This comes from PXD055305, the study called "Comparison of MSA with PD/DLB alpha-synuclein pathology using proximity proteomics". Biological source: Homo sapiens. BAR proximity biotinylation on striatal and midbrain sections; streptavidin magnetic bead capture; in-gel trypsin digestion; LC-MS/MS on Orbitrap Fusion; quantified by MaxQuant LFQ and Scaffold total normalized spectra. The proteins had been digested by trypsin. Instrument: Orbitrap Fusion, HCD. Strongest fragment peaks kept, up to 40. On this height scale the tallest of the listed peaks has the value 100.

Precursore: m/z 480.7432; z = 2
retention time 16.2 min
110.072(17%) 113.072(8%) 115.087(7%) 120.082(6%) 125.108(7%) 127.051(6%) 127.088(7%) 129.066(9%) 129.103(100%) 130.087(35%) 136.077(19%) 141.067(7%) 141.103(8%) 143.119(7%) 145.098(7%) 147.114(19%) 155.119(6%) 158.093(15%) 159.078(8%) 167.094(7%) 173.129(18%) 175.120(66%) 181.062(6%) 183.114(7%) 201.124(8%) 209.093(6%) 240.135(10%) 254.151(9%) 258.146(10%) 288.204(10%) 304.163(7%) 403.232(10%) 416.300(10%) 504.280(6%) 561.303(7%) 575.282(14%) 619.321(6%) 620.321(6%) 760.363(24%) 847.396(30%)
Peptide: LSGQD[Carbamidomethyl]VER
How sure: probable
Modifications: carbamidomethylation on D5
Molecular formula: C38H65N13O16
Theoretical neutral mass: 959.4672 Da
Precursor error: +4.8 ppm
Backbone bonds with an ion: 7 of 7
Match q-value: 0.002
Precursor neutral mass: 959.472 Da
Fragment ions: 158.093 [y1-17]; 173.129 [a2]; 175.120 [y1]; 183.114 [b2-18]; 201.124 [b2]; 240.135 [b3-18]; 258.146 [b3]; 304.163 [y2]; 403.232 [y3]; 575.282 [y4]; 760.363 [y6]; 847.396 [y7]